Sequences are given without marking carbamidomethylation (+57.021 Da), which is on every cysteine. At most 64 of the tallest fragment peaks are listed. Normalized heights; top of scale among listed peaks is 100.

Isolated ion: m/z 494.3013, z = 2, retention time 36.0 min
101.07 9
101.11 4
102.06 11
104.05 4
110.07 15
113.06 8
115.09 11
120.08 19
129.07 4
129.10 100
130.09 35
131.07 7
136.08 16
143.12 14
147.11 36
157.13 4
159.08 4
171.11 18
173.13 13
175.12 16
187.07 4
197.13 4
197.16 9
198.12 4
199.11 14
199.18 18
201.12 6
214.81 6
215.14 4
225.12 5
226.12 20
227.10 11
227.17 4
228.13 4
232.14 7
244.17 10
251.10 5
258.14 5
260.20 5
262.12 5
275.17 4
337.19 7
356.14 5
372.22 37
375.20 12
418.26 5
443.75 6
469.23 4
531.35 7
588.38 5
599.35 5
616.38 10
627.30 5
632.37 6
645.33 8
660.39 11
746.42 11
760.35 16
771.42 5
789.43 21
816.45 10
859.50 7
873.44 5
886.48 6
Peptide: KLNFLPQK
Confidence in the match: firm
Modified residues: none; Monoisotopic mass: 986.5913 Da; Mass error: -3.3 ppm; Share of listed intensity explained: 43%; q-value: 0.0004; Source protein: Ribosome biogenesis protein BOP1 (Bop1, P97452); Residues: 325-332; Organism: Mus musculus; Measured neutral mass: 986.588 Da
Peaks accounted for: 129.10 is y1-H2O, 372.22 is y3, 147.11 is y1, 130.09 is y1-NH3, 120.08 is imm. F, 375.20 is internal LNF, 746.42 is y6, 616.38 is b5, 101.07 is imm. Q, 859.50 is y7, 632.37 is y5, 258.14 is y2-NH3, 588.38 is a5, 599.35 is b5-NH3, 101.11 is a1, 275.17 is y2
Further peaks fit a co-eluting peptide: TPEELSAIK [z=2] - 199.11 is b2, 260.20 is y2, 418.26 is y4, 531.35 is y5, 660.39 is y6, 789.43 is y7, 886.48 is y8

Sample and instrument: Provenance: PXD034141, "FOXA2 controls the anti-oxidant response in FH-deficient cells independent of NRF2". Sample origin: Mus musculus. Experimental condition: strain: Fh1-/- clone 1 cell line; material: cells; genotype: Fh1 knockout; time: 48 hours culture; extract: RIME immunoprecipitation, on-bead tryptic digest. Proteins were digested with trypsin. Instrument: Q Exactive HF, HCD.